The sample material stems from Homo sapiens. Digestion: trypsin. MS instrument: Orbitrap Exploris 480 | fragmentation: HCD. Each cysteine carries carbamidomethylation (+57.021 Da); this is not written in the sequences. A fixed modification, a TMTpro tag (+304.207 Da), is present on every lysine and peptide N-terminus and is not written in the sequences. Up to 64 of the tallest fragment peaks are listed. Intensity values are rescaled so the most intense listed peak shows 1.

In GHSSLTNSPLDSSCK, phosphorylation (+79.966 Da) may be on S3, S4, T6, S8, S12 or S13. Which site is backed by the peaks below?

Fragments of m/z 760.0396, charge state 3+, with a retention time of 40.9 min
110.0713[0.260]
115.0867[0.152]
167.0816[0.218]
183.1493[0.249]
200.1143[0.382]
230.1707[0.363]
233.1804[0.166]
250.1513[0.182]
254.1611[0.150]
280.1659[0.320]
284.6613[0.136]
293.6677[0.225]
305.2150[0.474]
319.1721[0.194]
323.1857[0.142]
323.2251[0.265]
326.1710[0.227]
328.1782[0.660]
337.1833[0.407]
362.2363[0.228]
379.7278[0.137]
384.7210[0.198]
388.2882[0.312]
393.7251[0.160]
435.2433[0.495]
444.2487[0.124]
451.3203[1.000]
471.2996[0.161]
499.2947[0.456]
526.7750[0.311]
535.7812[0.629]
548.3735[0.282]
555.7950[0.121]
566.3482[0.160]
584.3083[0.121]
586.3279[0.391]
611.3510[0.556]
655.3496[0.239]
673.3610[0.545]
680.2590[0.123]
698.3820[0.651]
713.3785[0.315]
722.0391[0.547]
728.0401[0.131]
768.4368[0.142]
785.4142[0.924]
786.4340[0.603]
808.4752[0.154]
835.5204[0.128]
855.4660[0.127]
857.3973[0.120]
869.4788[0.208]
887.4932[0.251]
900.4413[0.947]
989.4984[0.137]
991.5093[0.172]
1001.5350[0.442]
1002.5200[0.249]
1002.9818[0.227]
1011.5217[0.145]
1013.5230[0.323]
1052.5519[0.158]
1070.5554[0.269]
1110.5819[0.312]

Assigned site S8: GHSSLTNS[+79.9663]PLDSSCK. The ion evidence from b(6)++ at 444.2487, b(6)+ at 887.4932 and b(7)+ at 1001.5350 matches a modified S8 and not a modification on T6. Localization to S8 is in line with b(4)++ at 337.1833, b(4)+ at 673.3610 and b(7)+ at 1001.5350; localization to S4 is not. When tested against y(4)+ at 785.4142, y(5)+ at 900.4413 and y(6)+ at 1013.5230, the placement at S8 holds and the placement at S12 does not.

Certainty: 99%
Fragment assignments: y(1)+ at 451.3203, y(2)+ at 611.3510, y(3)+ at 698.3820, y(4)+ at 785.4142, y(5)+ at 900.4413, y(6)+ at 1013.5230, y(7)+ at 1110.5819, y(7)++ at 555.7950, b(1)+ at 362.2363, b(2)+ at 499.2947, b(2)++ at 250.1513, b(3)+ at 586.3279, b(3)++ at 293.6677, b(4)+ at 673.3610, b(4)++ at 337.1833, b(5)++ at 393.7251, b(6)+ at 887.4932, b(6)++ at 444.2487, b(7)+ at 1001.5350, b(3)-H2O++ at 284.6613, b(4)-H2O+ at 655.3496, b(4)-H2O++ at 328.1782, b(5)-H2O+ at 768.4368, b(5)-H2O++ at 384.7210, b(6)-H2O+ at 869.4788, b(6)-H2O++ at 435.2433, b(8)-H3PO4+ at 1070.5554, b(8)-H3PO4++ at 535.7812, b(9)-H3PO4++ at 584.3083, a(2)+ at 471.2996, int. PLD at 326.1710, Imm-H at 110.0713, cleaved tag at 305.2150